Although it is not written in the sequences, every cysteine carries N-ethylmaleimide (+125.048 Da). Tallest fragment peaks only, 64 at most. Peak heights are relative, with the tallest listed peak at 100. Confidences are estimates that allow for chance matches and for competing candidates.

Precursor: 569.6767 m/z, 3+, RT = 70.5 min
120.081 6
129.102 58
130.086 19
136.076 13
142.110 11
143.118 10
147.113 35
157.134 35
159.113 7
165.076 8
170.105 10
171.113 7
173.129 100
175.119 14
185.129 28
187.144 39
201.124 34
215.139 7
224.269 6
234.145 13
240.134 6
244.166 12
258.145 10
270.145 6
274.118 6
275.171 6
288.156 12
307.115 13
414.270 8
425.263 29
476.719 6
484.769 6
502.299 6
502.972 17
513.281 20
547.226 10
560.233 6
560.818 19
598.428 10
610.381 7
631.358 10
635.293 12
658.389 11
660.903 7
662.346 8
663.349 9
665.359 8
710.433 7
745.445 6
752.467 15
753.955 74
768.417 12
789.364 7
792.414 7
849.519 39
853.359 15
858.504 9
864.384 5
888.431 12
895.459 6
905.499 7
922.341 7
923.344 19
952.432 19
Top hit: TVSVTNKKPPVAAPAVK
Reliability: firm
Modified residues: none
Monoisotopic mass: 1706.0091 Da
Error: -0.5 ppm
Cleavages seen: 9 of 16
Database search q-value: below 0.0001
Source protein: LD23647p (Dmel\CG5787, Q9VK59)
Position in protein: 544-560
Annotation:
120.081 6 unassigned
129.102 58 y1-H2O
130.086 19 y1-NH3
136.076 13 unassigned
142.110 11 unassigned
143.118 10 internal-VA-CO
147.113 35 y1
157.134 35 unassigned
159.113 7 y3++
165.076 8 unassigned
170.105 10 unassigned
171.113 7 internal-VA
173.129 100 a2
175.119 14 unassigned
185.129 28 unassigned
187.144 39 unassigned
201.124 34 b2
215.139 7 unassigned
224.269 6 unassigned
234.145 13 unassigned
240.134 6 internal-AAP
244.166 12 unassigned
258.145 10 unassigned
270.145 6 b3-H2O
274.118 6 unassigned
275.171 6 unassigned
288.156 12 b3
307.115 13 unassigned
414.270 8 y4
425.263 29 y9++
476.719 6 unassigned
484.769 6 unassigned
502.299 6 unassigned
502.972 17 y15+++
513.281 20 unassigned
547.226 10 unassigned
560.233 6 unassigned
560.818 19 unassigned
598.428 10 unassigned
610.381 7 y12++
631.358 10 unassigned
635.293 12 unassigned
658.389 11 unassigned
660.903 7 y13++
662.346 8 unassigned
663.349 9 unassigned
665.359 8 unassigned
710.433 7 y14++
745.445 6 y15-NH3++
752.467 15 y8
753.955 74 y15++
768.417 12 unassigned
789.364 7 unassigned
792.414 7 unassigned
849.519 39 y9
853.359 15 unassigned
858.504 9 b8
864.384 5 unassigned
888.431 12 unassigned
895.459 6 unassigned
905.499 7 unassigned
922.341 7 unassigned
923.344 19 unassigned
952.432 19 unassigned

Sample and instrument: Origin (species): Drosophila melanogaster. The protease used was trypsin. Tandem mass spectra were obtained on Q Exactive Plus by means of HCD fragmentation.